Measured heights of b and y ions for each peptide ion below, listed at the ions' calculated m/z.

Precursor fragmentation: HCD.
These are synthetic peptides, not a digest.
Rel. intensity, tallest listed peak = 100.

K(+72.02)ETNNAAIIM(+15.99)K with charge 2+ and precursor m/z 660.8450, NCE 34
147.113 <61> "y1"
294.148 <95> "y2"
330.166 <97> "b2"
407.232 <100> "y3"
431.214 <45> "b3"
520.316 <33> "y4"
591.353 <28> "y5"
662.391 <25> "y6"
730.337 <10> "b6"
776.433 <17> "y7"
801.374 <18> "b7"
890.476 <22> "y8"
914.458 <13> "b8"
991.524 <74> "y9"
1120.567 <18> "y10"

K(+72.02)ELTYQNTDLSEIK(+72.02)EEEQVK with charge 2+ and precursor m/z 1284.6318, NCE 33
147.113 <3> "y1"
246.181 <8> "y2"
330.166 <100> "b2"
374.240 <10> "y3"
443.250 <74> "b3"
503.282 <20> "y4"
544.298 <16> "b4"
632.325 <43> "y5"
702.367 <7> "y11^2"
761.368 <36> "y6"
835.420 <6> "b6"
961.484 <55> "y7"
1074.568 <29> "y8"
1203.610 <19> "y9"
1290.642 <26> "y10"
1403.726 <21> "y11"
1518.753 <15> "y12"
1619.801 <17> "y13"
1733.844 <19> "y14"

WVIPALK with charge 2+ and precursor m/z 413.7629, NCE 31
147.113 <20> "y1"
214.647 <4> "y4^2"
260.197 <16> "y2"
271.189 <1> "y5^2"
286.155 <26> "b2"
331.234 <6> "y3"
399.239 <1> "b3"
428.287 <100> "y4"
541.371 <65> "y5"
567.329 <1> "b5"
640.439 <44> "y6"

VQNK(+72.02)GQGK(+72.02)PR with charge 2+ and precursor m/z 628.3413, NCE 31
175.119 <100> "y1"
228.134 <45> "b2"
272.172 <63> "y2"
329.188 <1> "y5^2"
342.177 <11> "b3"
457.756 <5> "y7^2"
472.288 <9> "y3"
514.778 <11> "y8^2"
529.309 <37> "y4"
542.293 <12> "b4"
578.807 <2> "y9^2"
599.315 <2> "b5"
657.368 <11> "y5"
714.389 <69> "y6"
727.373 <4> "b6"
784.395 <1> "b7"
914.505 <18> "y7"
1028.548 <80> "y8"
1081.564 <1> "b9"
1156.607 <2> "y9"

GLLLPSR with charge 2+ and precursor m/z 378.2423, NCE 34
171.113 <26> "b2"
175.119 <52> "y1"
262.151 <5> "y2"
284.197 <15> "b3"
293.190 <15> "y5^2"
359.204 <100> "y3"
472.288 <48> "y4"
585.372 <58> "y5"

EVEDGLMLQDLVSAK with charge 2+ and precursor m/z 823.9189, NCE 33
147.113 <21> "y1"
218.150 <12> "y2"
229.118 <32> "b2"
305.182 <65> "y3"
358.161 <4> "b3"
404.250 <31> "y4"
473.188 <2> "b4"
517.334 <27> "y5"
530.209 <9> "b5"
632.361 <31> "y6"
643.293 <8> "b6"
760.420 <44> "y7"
873.504 <83> "y8"
1004.544 <100> "y9"
1117.629 <15> "y10"
1174.650 <33> "y11"
1289.677 <30> "y12"
1418.720 <25> "y13"

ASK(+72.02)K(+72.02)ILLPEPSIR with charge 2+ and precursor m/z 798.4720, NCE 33
159.076 <1> "b2"
175.119 <14> "y1"
288.203 <2> "y2"
359.193 <11> "b3"
375.235 <2> "y3"
472.288 <34> "y4"
559.309 <20> "b4"
672.393 <12> "b5"
698.383 <100> "y6"
785.477 <6> "b6"
811.467 <41> "y7"
898.561 <1> "b7"
924.551 <63> "y8"
1037.635 <47> "y9"
1237.751 <24> "y10"

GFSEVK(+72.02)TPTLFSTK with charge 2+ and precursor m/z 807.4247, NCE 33
147.113 <28> "y1"
205.097 <31> "b2"
248.160 <10> "y2"
292.129 <22> "b3"
335.193 <20> "y3"
421.172 <15> "b4"
482.261 <27> "y4"
595.345 <20> "y5"
696.393 <8> "y6"
793.445 <100> "y7"
894.493 <81> "y8"
1094.609 <77> "y9"
1193.678 <29> "y10"
1322.720 <10> "y11"

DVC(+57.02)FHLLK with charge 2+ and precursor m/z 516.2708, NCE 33
147.113 <52> "y1"
215.103 <39> "b2"
260.197 <21> "y2"
373.281 <17> "y3"
375.133 <12> "b3"
409.223 <26> "y6^2"
458.757 <5> "y7^2"
510.340 <30> "y4"
657.408 <34> "y5"
659.261 <18> "b5"
772.345 <16> "b6"
817.439 <100> "y6"
885.429 <7> "b7"

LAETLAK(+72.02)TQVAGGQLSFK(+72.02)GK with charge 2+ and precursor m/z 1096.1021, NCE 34
147.113 <13> "y1"
185.128 <45> "b2"
204.134 <31> "y2"
314.171 <20> "b3"
404.250 <100> "y3"
415.219 <36> "b4"
528.303 <13> "b5"
551.319 <46> "y4"
582.325 <6> "y11^2"
599.340 <8> "b6"
638.351 <71> "y5"
751.435 <33> "y6"
936.515 <21> "y8"
993.536 <51> "y9"
994.539 <22> "b18^2"
1064.573 <56> "y10"
1163.642 <29> "y11"
1291.700 <6> "y12"
1392.748 <20> "y13"
1592.864 <7> "y14"

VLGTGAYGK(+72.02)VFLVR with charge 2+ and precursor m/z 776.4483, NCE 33
175.119 <32> "y1"
213.160 <35> "b2"
270.181 <17> "b3"
274.187 <15> "y2"
371.229 <3> "b4"
387.271 <15> "y3"
428.250 <2> "b5"
499.287 <3> "b6"
527.308 <4> "y8^2"
534.340 <28> "y4"
633.408 <32> "y5"
833.524 <18> "y6"
890.546 <100> "y7"
1053.609 <94> "y8"
1124.646 <31> "y9"
1165.625 <2> "b11"
1181.668 <78> "y10"
1282.715 <19> "y11"
1339.737 <98> "y12"
1452.821 <5> "y13"